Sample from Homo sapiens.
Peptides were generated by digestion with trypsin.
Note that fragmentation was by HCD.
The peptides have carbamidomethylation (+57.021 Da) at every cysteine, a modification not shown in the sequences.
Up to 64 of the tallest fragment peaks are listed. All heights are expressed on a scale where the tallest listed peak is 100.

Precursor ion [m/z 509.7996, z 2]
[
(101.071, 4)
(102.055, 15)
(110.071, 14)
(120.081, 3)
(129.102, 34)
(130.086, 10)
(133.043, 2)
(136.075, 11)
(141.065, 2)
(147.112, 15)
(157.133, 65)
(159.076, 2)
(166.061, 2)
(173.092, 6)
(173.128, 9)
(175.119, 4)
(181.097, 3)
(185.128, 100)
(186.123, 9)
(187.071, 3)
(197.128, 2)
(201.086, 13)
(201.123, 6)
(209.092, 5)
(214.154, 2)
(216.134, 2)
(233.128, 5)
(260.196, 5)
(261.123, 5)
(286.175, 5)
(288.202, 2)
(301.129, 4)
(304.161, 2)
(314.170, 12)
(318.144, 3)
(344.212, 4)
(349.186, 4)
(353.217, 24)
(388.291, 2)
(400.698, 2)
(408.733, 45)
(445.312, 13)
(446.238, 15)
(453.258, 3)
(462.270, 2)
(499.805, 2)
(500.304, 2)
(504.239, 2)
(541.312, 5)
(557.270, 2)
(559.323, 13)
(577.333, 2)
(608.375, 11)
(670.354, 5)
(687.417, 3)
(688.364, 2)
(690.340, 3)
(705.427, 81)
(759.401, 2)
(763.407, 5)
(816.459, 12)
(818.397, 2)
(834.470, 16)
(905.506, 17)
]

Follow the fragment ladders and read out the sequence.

Precursor at m/z 509.7996 and 2+, hence neutral mass 1017.585 Da.

For the y series, read from the C-terminus and start from water plus a proton (19.018):
y1 147.112: +128.094 = K
y2 260.196: +113.084 = L/I
y3 388.291: +128.095 = K
y4 445.312: +57.021 = G
y5 608.375: +163.063 = Y
y6 705.427: +97.052 = P
y7 834.470: +129.043 = E
y8 905.506: +71.036 = A
Spacing between the final y ion and MH+: 113.09 = L/I

b series | from N-terminus | start H+ (1.007):
b2 185.128: +184.121 = maybe A + L/I; order not shown
b3 314.170: +129.042 = E
b 759.401: +445.231 = an unread stretch
Last b -> MH+ - H2O (whole peptide): 241.18 = maybe K + L/I; order not shown

The peptide matched here is LAEPYGKIK; its mass is calculated as 1017.586 Da. The ladders do not distinguish L from I.

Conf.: almost certain, 99%
Peak assignments: [(185.128, "b2"), (705.427, "y6"), (157.133, "a2"), (408.733, "y7-18^2"), (129.102, "y1-18"), (353.217, "y6^2"), (905.506, "y8"), (834.470, "y7"), (446.238, "internal PYGK"), (147.112, "y1"), (102.055, "imm. E"), (445.312, "y4"), (201.086, "internal AE"), (559.323, "internal PYGKI"), (314.170, "b3"), (816.459, "y7-18"), (136.075, "imm. Y"), (608.375, "y5"), (130.086, "y1-17"), (186.123, "internal GK"), (173.092, "internal AE-28"), (261.123, "internal PY"), (260.196, "y2"), (233.128, "internal PY-28"), (286.175, "a3"), (349.186, "internal YGK"), (318.144, "internal PYG"), (453.258, "y8^2"), (759.401, "b7"), (388.291, "y3"), (462.270, "internal YGKI")]